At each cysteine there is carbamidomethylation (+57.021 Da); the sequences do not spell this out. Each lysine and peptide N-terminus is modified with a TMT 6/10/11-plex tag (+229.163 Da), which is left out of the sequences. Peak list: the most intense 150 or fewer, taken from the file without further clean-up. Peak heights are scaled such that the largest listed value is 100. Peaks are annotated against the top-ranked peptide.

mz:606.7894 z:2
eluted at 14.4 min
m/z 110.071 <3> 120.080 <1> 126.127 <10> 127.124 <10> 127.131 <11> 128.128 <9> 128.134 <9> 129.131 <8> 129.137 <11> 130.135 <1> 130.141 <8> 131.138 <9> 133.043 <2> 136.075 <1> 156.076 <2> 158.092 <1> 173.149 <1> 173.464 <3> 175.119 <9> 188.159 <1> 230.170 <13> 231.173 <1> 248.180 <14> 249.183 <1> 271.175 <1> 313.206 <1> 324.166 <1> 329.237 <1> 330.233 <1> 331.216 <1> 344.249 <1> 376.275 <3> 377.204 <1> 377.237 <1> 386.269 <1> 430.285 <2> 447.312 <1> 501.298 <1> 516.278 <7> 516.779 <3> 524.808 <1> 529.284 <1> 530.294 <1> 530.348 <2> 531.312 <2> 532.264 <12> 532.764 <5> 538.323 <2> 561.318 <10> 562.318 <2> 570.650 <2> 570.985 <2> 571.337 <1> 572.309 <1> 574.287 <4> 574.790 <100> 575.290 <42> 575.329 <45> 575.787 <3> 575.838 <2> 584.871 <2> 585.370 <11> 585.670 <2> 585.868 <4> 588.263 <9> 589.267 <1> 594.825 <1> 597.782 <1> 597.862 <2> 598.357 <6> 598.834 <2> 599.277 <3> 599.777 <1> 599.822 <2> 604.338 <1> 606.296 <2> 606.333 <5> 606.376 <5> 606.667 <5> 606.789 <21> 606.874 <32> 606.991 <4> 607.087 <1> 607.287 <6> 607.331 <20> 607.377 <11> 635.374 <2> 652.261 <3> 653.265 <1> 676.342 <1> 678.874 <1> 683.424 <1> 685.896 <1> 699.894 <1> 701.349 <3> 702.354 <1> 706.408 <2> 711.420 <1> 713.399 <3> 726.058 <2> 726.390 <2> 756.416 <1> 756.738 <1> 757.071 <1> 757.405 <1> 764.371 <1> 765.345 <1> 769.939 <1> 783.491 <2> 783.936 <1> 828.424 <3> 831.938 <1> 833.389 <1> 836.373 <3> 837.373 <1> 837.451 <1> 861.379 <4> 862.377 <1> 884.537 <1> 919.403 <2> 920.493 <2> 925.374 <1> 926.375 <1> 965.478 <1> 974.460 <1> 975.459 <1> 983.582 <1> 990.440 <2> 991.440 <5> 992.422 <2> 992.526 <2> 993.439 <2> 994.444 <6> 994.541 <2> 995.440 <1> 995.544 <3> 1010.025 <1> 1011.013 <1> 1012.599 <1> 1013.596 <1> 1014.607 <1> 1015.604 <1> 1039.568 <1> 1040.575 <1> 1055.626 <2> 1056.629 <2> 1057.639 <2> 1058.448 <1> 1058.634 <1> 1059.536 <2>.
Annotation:
175.119 y1 +R
561.318 y4 +ICI
676.342 y5 +D
836.373 y6 +C
377.204 b1 +M[Oxidation]
652.261 b3 +CD
765.345 b4 +I
925.374 b5 +C
158.092 y1-NH3
271.175 y2-NH3
588.263 b3-CH4SO
701.349 b4-CH4SO
861.379 b5-CH4SO
974.460 b6-CH4SO
574.790 precursor-CH4SO 2+
597.782 precursor-H2O 2+
606.789 precursor 2+
133.043 immonium C(cam)
230.170 cleaved tag
126.127 reporter
127.124 reporter
127.131 reporter
128.128 reporter
128.134 reporter
129.131 reporter
129.137 reporter
130.135 reporter
130.141 reporter
131.138 reporter
231.173 cleaved tag 13C
562.318 y4 13C
575.290 precursor-CH4SO 2+ 13C
575.787 precursor-CH4SO 2+ 13C2
589.267 b3-CH4SO 13C
653.265 b3 13C
702.354 b4-CH4SO 13C
837.373 y6 13C
862.377 b5-CH4SO 13C
926.375 b5 13C
975.459 b6-CH4SO 13C
Best hit: M[Oxidation]CDICIR [very likely]
Modified residues: oxidation on M1 | Elemental formula: C45[13C]4H86N13[15N]O15S3 | Calculated mass: 1211.5664 Da | Precursor mass error: -1.8 ppm | Share of listed intensity explained: 49% | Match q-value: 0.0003 | Protein: RING-type E3 ubiquitin transferase (CTHT_0000320, G0RXT5) | Species: Chaetomium thermophilum | Order not fixed by the main ion series: none

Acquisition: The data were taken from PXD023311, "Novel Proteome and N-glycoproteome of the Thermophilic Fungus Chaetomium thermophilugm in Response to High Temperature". Taxon: Thermochaetoides thermophila. The sample: strain: CGMCC 3.17990; material: mycelium; medium: CCM medium; time: 3 days growth; temperature: 30, 50 and 55 °C mixed in one TMT set; fraction: 17. The sample was digested using trypsin. Instrument: Q Exactive Plus, HCD.